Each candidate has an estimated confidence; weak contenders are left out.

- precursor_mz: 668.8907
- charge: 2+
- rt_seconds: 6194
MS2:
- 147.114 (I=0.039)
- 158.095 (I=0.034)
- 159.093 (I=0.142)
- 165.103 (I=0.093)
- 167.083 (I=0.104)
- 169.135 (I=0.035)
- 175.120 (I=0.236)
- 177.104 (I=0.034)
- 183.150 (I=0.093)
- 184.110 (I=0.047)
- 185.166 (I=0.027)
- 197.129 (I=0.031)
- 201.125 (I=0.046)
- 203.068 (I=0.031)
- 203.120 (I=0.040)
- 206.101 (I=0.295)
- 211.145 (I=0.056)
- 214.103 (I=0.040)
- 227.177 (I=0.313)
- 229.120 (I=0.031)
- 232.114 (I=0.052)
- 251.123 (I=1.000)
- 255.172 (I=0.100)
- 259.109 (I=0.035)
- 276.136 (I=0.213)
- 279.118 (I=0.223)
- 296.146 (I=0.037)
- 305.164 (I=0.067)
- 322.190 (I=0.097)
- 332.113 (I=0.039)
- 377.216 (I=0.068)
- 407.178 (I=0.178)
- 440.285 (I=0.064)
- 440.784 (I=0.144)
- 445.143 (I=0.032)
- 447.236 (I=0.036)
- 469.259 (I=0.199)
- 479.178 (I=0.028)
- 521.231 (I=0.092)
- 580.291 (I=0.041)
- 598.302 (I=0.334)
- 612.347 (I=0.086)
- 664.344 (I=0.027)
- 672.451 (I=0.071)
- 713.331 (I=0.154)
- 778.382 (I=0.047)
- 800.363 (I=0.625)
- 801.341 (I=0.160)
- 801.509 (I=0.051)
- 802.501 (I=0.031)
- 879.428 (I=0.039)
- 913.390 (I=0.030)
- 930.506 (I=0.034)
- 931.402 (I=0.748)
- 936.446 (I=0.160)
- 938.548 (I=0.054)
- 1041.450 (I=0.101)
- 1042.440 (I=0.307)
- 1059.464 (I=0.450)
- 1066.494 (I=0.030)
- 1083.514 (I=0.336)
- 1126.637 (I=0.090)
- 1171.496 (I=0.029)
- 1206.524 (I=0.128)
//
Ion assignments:
  147.114 y1
  159.093 immonium W
  183.150 a2
  211.145 b2
  447.236 y3
  612.347 y10++
  930.506 y7
  1126.637 y9
Ranking:
* IPPVIQEINWK - good
Mods: none | Calculated monoisotopic mass: 1335.7551 Da | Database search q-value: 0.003 | Observed mass: 1335.767 Da
Probably co-isolated: MFQMSDEFFR [z=2] - y1 175.120, b2 279.118, y2 322.190, b3 407.178, y3 469.259, y4 598.302, y5 713.331, y6 800.363, y7 931.402, y8 1059.464, y9 1206.524

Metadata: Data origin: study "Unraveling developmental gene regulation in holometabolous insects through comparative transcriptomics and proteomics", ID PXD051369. The sample under study is from Bombyx mori. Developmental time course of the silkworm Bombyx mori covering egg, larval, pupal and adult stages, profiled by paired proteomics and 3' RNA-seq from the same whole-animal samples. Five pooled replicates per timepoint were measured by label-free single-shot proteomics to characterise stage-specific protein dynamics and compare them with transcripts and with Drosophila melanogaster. Sample conditions: material: whole animal; time: egg, freshly laid (white); stage: egg. The sample was digested using trypsin. The instrument in this experiment was Orbitrap Exploris 480; ions were fragmented by HCD.